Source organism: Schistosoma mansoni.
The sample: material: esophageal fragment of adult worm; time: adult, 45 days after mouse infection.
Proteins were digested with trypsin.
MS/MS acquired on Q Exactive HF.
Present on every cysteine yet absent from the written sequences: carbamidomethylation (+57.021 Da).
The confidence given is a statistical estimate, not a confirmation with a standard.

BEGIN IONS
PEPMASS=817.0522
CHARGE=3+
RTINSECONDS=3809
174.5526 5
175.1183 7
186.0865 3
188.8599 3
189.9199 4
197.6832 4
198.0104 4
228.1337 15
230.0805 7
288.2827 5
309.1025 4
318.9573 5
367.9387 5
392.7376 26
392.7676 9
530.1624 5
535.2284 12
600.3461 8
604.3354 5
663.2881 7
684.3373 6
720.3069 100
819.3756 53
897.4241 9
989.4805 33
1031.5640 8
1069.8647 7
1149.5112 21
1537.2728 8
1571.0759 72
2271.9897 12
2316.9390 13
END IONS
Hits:
- GLGLDETGTALSNACGLVGQECAR (probable)
Theoretical neutral mass: 2448.1373 Da | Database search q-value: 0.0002 | From protein: RuvB-like helicase (G4VIM8) | Location: 23-46 | Observed mass: 2448.135 Da | Order taken from the database: G1-G3, L4-A14, G16-L17, E21-A23
Ions assigned: 175.1183 -> y1 | 186.0865 -> int. NA | 228.1337 -> b3 | 535.2284 -> y4 | 663.2881 -> y5 | 720.3069 -> y6 | 819.3756 -> y7 | 897.4241 -> b10-18 | 989.4805 -> y9 | 1149.5112 -> y10